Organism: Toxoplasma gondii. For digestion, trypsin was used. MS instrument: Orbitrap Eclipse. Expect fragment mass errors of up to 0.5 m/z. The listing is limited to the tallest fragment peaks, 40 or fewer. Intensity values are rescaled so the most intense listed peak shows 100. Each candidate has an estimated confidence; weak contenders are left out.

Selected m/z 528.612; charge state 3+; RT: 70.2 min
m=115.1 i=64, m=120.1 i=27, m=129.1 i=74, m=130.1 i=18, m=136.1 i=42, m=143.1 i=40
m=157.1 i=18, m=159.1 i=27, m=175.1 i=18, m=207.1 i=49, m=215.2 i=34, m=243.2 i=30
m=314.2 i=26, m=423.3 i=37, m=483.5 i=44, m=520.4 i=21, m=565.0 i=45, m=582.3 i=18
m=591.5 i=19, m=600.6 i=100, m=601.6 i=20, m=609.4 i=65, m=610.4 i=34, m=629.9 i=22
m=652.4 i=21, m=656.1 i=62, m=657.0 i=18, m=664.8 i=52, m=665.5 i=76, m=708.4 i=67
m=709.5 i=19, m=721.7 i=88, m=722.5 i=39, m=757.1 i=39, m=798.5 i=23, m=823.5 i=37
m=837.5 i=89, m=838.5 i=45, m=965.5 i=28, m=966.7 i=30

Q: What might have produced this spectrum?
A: AALEAYKEVWTFR
Match confidence: 99%

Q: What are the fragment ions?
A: y1 175.1, y3 423.3, y4 609.4, y5 708.4, y6 837.5, y7 965.5, y7(2+) 483.5, y8(2+) 565.0, y9(2+) 600.6, y10(2+) 664.8, y11(2+) 721.7, y12(2+) 757.1, b2 143.1, y1-H2O 157.1, a2 115.1, y9-H2O(2+) or y4-H2O 591.5, immonium F 120.1, immonium Y 136.1, immonium W 159.1, y4 isotope 610.4, y5 isotope 709.5, y6 isotope 838.5

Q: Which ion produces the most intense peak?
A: Ion: y9(2+). m/z: 600.6. Corresponds to the last 9 residues (AYKEVWTFR), charge 2+.

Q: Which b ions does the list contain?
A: b2.

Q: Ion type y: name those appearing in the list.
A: y1, y3, y4, y5, y6, y7, y8, y9, y10, y11 and y12.

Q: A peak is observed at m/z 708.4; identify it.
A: The peak at m/z 708.4 belongs to y5, i.e. the last 5 residues (VWTFR), charge 1+.